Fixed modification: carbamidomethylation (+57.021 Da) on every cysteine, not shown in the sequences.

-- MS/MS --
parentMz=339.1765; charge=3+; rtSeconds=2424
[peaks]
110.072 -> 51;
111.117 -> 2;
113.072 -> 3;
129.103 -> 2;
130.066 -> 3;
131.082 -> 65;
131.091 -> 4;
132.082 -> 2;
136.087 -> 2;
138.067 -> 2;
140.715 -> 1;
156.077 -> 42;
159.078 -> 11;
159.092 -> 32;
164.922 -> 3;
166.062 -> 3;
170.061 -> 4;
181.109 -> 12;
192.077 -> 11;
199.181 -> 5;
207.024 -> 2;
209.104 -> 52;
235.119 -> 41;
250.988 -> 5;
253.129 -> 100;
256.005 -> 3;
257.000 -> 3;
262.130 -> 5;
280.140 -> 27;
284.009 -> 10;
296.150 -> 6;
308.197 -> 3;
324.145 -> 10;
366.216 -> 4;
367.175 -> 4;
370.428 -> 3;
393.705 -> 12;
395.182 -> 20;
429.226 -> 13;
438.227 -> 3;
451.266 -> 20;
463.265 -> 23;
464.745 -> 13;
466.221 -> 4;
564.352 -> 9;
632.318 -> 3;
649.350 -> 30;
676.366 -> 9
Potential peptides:
1. SAAHWPLPH (0.99)
Error: +4.1 ppm; Matched intensity: 83%; Bond coverage: 8 of 8; From protein: Putative nucleotidyltransferase MAB21L1 (MAB21L1, Q13394)
Fragment annotation:
- 253.129: y2
- 131.082: a2
- 209.104: AH internal
- 110.072: imm. H
- 156.077: y1
- 235.119: y2-18
- 159.092: imm. W
- 649.350: y5
- 280.140: AAH internal
- 463.265: y4
- 395.182: AHW internal
- 464.745: y8^2+
- 429.226: y7^2+
- 181.109: AH-28 internal
- 393.705: y6^2+
- 159.078: b2
- 324.145: HW internal
- 296.150: HW-28 internal
- 366.216: y3
- 367.175: b4
- 466.221: AAHW internal
- 308.197: PLP internal
- 138.067: y1-18

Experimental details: organism=Homo sapiens. MS2 fragmentation method: HCD.